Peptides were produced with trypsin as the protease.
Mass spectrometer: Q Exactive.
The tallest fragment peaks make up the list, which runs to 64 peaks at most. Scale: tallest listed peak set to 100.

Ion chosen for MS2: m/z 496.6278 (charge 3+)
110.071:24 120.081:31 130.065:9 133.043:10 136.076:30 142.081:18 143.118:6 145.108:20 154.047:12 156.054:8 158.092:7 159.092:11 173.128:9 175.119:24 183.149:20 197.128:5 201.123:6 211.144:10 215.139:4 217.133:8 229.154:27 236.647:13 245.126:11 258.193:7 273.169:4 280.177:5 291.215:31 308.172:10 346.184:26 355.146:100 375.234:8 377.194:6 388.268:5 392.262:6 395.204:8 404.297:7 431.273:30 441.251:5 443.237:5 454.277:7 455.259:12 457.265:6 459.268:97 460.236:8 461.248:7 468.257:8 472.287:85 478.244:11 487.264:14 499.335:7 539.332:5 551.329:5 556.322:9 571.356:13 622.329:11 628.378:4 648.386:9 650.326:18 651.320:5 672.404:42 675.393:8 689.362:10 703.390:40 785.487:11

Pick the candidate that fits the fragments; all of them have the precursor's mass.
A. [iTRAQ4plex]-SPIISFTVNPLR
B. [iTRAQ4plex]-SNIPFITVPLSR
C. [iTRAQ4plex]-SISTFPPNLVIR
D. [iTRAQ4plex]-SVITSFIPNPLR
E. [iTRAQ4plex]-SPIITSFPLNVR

Choice B ([iTRAQ4plex]-SNIPFITVPLSR). Looking at matched b and y ions, we get 1 for A, 11 for B, 1 for C, 1 for D and 1 for E.

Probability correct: 0.99
Fragment ions: imm(F) (120.081); intact tag (145.108); y1-NH3 (158.092); int. TV-CO (173.128); y1 (175.119); int. IP-CO (183.149); int. VP (197.128); int. TV (201.123); int. IP (211.144); int. IT (215.139); y4++ (236.647); y2-NH3 (245.126); b2 (346.184); y3 (375.234); a3 (431.273); y4-H2O (454.277); y4-NH3 (455.259); b3 (459.268); y4 (472.287); b4 (556.322); y5 (571.356); y6 (672.404); a5 (675.393); b5 (703.390); y7 (785.487)